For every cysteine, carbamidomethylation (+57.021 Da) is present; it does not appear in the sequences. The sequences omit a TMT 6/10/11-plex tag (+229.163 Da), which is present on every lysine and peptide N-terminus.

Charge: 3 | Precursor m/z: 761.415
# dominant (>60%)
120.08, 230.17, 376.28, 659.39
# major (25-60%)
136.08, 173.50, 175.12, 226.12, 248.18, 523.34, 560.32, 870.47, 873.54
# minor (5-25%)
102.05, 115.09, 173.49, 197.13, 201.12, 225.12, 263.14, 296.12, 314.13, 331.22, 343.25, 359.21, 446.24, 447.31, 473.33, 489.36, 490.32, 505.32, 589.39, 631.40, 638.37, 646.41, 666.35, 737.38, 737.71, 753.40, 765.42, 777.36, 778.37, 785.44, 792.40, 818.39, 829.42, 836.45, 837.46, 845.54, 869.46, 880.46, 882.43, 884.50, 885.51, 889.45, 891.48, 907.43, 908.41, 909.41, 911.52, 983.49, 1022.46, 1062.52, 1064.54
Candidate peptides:
  LFVGNLPTDITEDDFK (99%)
Mods: only the fixed ones; Elemental formula: C99[13C]8H166N20[15N]2O32; Share of listed intensity explained: 40%; Cleavages seen: 11 of 15; Order taken from the database: N5-L6, P7-I10
Labelled peaks: 376.28 [y1]; 523.34 [y2]; 638.37 [y3]; 753.40 [y4]; 882.43 [y5]; 983.49 [y6]; 343.25 [b1]; 490.32 [b2]; 589.39 [b3]; 646.41 [b4]; 873.54 [b6]; 845.54 [a6]; 296.12 [internal PTD-18]; 314.13 [internal PTD]; 102.05 [Imm-E]; 120.08 [Imm-F]; 230.17 [intact tag]

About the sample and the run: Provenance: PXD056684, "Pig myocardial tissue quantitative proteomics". Organism(s): Sus scrofa domesticus. The digest was prepared with trypsin. Fragmentation by HCD; spectra measured on Orbitrap Fusion.